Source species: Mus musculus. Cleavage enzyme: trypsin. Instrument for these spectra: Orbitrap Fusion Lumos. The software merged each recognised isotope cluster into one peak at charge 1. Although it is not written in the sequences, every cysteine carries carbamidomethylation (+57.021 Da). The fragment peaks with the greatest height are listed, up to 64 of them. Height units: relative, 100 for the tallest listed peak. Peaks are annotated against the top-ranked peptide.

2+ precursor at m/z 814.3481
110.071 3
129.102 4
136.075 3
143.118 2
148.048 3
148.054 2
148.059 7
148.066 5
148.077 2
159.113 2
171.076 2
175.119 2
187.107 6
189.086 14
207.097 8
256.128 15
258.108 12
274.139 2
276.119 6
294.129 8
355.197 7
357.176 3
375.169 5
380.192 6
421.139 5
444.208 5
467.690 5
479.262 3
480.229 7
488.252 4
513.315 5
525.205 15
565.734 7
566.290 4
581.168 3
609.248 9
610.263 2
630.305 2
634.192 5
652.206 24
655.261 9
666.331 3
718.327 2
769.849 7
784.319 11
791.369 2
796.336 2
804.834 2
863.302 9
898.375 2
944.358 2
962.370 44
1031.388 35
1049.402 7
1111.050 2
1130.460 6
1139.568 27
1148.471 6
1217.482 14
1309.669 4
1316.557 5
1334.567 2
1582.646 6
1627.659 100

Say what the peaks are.
962.370 (b9) | 1031.388 (b10-18) | 652.206 (b6) | 256.128 (internal-SVS-18) | 189.086 (y2-18) | 1217.482 (b12-18) | 863.302 (b8) | 294.129 (y3) | 207.097 (y2) | 1049.402 (b10) | 480.229 (y5) | 1148.471 (b11) | 276.119 (y3-18) | 1130.460 (b11-18) | 421.139 (b4) | 1316.557 (b13-18) | 634.192 (b6-18) | 666.331 (y7) | 581.168 (b5) | 898.375 (b9-64) | 1334.567 (b13) | 274.139 (internal-SVS) | 171.076 (b2-64) | 944.358 (b9-18)

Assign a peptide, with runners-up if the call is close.
* M[+15.9949]SGECAPNVSVSVSTS (confidence 0.99)

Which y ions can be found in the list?
y2, y3, y5 and y7.

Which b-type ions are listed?
b4, b5, b6, b8, b9, b10, b11 and b13.